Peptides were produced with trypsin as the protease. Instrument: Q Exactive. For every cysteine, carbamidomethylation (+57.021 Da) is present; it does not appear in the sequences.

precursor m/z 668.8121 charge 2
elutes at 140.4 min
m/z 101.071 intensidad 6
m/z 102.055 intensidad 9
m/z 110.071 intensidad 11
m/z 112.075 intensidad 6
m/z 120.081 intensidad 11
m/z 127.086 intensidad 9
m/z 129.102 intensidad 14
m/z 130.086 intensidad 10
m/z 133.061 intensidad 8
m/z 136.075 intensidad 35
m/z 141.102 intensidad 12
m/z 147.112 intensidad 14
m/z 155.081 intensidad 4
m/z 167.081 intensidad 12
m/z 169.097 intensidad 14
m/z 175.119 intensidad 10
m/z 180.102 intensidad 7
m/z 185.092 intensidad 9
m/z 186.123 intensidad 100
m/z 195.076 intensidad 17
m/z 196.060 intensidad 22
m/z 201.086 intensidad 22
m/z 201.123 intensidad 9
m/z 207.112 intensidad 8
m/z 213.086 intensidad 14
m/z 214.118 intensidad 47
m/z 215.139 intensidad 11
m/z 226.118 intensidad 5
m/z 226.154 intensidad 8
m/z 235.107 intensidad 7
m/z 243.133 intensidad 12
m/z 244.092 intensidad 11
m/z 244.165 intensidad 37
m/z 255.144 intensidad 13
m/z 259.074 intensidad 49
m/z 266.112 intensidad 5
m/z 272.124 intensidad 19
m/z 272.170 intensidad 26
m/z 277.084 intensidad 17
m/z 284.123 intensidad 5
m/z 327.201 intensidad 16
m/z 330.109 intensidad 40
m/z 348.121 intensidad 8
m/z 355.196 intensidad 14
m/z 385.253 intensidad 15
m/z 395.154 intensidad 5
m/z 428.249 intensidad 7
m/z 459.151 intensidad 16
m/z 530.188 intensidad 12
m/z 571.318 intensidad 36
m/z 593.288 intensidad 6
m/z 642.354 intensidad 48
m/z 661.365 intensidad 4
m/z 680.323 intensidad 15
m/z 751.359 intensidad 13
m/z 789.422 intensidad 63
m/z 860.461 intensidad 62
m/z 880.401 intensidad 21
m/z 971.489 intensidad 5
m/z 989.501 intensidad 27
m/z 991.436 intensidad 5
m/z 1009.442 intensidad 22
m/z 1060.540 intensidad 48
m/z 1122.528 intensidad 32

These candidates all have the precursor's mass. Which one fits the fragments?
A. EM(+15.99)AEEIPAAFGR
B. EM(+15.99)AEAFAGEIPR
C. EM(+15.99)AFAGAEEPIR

Answer: B
Matched b and y ion counts: 6 for A, 11 for B and 6 for C.

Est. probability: 0.99
Fragment assignments:
102.06: a1
120.08: immonium F
175.12: y1
201.09: int(AE)
213.09: b2-CH4SO
215.14: int(EI-CO)
243.13: int(EI)
255.14: y2-NH3
259.07: b2-H2O
272.12: int(AEA)
272.17: y2
277.08: b2
284.12: b3-CH4SO
330.11: b3-H2O
348.12: b3
385.25: y3
459.15: b4-H2O
530.19: b5-H2O
571.32: y5
642.35: y6
789.42: y7
860.46: y8
971.49: y9-H2O
989.50: y9
1060.54: y10
Probable second peptide in the scan: NVLEEASGYEPK, 2+, precursor 668.33. Ions: y1 147.11, b2 214.12, y2 244.17, b3 327.20, y5 593.29, y6 680.32, y7 751.36, y8 880.40, y9 1009.44, y10 1122.53